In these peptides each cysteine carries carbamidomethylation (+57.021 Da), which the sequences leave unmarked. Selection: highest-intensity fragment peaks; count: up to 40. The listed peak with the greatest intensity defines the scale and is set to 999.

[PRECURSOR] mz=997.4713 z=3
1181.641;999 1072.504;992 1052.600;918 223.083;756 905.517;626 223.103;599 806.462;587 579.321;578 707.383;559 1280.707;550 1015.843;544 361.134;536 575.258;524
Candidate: STSGDTQLGGTDM(+15.99)DNTLVEFVVQEFRK
Confidence: 0.90
PTMs: oxidation on M13 | Formula: C126H200N34O48S | Theoretical neutral mass: 2989.3975 Da | Matched intensity: 72% | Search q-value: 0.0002 | From protein: Chaperone protein DnaK (dnaK, A0A060HMF2) | Taxon: Nitrososphaera viennensis | Residues whose order the peaks leave open: S1-G9, G10-L17, E24-K27
Fragment assignments: 361.134 (internal TSGD), 579.321 (y(4)), 707.383 (y(5)), 806.462 (y(6)), 905.517 (y(7)), 1052.600 (y(8)), 1072.504 (y(18)^2), 1181.641 (y(9)), 1280.707 (y(10))

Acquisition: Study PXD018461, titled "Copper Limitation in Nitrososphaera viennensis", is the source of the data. Species: Nitrososphaera viennensis EN76. Sample details: strain: EN76; material: cells; treatment: copper limitation (TETA chelator); time: 13 days; extract: TRIzol protein extract. The protease used was trypsin. Recorded on Q Exactive Plus. Fragment peaks have been charge-reduced to 1+ wherever their charge could be determined.